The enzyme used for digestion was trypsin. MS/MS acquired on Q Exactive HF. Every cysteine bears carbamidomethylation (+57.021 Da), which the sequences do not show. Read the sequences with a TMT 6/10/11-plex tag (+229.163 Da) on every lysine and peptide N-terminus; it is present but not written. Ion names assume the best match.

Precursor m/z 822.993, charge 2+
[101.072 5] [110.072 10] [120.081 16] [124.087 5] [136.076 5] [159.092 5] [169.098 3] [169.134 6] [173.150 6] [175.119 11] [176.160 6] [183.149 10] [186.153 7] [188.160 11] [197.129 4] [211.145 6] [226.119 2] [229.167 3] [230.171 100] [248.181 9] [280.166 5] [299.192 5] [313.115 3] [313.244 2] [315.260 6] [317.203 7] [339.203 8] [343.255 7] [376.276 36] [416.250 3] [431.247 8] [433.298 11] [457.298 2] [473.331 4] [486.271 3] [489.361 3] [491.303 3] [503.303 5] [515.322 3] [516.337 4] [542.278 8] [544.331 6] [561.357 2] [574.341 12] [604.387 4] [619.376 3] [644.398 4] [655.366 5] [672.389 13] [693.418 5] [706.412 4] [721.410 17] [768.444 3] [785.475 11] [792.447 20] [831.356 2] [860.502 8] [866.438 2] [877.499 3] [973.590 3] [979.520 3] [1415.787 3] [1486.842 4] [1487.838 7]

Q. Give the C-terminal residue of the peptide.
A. R, arginine.

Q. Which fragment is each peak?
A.
m/z 230.171: intact tag
m/z 120.081: F immonium
m/z 672.389: b4
m/z 175.119: y1
m/z 785.475: b5
m/z 431.247: b2
m/z 860.502: y7
m/z 317.203: b1
m/z 544.331: b3
m/z 655.366: b4-NH3
m/z 101.072: Q immonium
m/z 644.398: a4
m/z 516.337: a3
m/z 973.590: y8
m/z 768.444: b5-NH3

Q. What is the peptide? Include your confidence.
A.
1. SNLQLPLQFLSR: high

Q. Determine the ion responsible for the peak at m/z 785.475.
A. m/z 785.475, ion b5, the first 5 residues (SNLQL), charge 1+.

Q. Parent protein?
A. NPC intracellular cholesterol transporter 1 (Npc1, O35604), residues 85 to 96.